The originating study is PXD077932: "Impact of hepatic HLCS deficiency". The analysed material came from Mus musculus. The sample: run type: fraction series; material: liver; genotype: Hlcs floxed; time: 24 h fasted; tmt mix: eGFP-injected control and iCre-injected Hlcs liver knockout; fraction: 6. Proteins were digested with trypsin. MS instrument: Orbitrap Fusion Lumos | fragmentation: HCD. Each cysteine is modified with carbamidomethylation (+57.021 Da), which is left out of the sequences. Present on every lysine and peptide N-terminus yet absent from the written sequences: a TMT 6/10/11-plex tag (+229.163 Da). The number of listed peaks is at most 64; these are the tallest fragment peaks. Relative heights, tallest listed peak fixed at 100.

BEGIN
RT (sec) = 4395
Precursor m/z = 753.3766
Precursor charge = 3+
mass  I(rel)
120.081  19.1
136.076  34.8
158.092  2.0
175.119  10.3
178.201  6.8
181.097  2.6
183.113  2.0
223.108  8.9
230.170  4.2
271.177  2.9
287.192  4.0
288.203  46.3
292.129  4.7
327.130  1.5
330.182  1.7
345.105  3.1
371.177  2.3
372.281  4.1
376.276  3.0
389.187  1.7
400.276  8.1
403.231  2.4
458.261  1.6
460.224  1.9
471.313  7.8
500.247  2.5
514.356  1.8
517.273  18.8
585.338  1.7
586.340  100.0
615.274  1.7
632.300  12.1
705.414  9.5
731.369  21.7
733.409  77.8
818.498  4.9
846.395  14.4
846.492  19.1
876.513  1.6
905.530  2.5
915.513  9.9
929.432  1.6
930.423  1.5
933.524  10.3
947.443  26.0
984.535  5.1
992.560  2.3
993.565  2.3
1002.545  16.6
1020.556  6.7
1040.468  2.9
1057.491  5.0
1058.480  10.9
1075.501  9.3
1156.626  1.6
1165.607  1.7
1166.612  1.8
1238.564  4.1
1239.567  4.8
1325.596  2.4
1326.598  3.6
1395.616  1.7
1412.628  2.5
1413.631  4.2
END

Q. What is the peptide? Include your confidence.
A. GIADFLSSYQTDVDNDLR (confident)

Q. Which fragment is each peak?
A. 120.081 [Imm-F] | 136.076 [Imm-Y] | 158.092 [y1-NH3] | 175.119 [y1] | 230.170 [intact tag] | 271.177 [y2-NH3] | 287.192 [b1] | 288.203 [y2] | 292.129 [YQ internal] | 345.105 [DND internal] | 372.281 [a2] | 400.276 [b2] | 403.231 [y3] | 471.313 [b3] | 500.247 [y4-NH3] | 517.273 [y4] | 586.340 [b4] | 615.274 [y5-NH3] | 632.300 [y5] | 705.414 [a5] | 731.369 [y6] | 733.409 [b5] | 818.498 [a6] | 846.395 [y7] | 846.492 [b6] | 905.530 [a7] | 915.513 [b7-H2O] | 929.432 [y8-H2O] | 930.423 [y8-NH3] | 933.524 [b7] | 947.443 [y8] | 992.560 [a8] | 993.565 [a8 isotope] | 1002.545 [b8-H2O] | 1020.556 [b8] | 1057.491 [y9-H2O] | 1058.480 [y9-NH3] | 1075.501 [y9] | 1165.607 [b9-H2O] | 1166.612 [b9-H2O isotope] | 1238.564 [y10] | 1239.567 [y10 isotope] | 1325.596 [y11] | 1326.598 [y11 isotope] | 1412.628 [y12] | 1413.631 [y12 isotope]

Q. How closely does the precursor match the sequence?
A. Calculated m/z 753.3761 implies an error of +0.6 ppm.

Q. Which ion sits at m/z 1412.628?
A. Peak at m/z 1412.628, assigned y12: the last 12 residues (SSYQTDVDNDLR), charge 1+.

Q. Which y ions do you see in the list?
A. y1, y2, y3, y4, y5, y6, y7, y8, y9, y10, y11 and y12.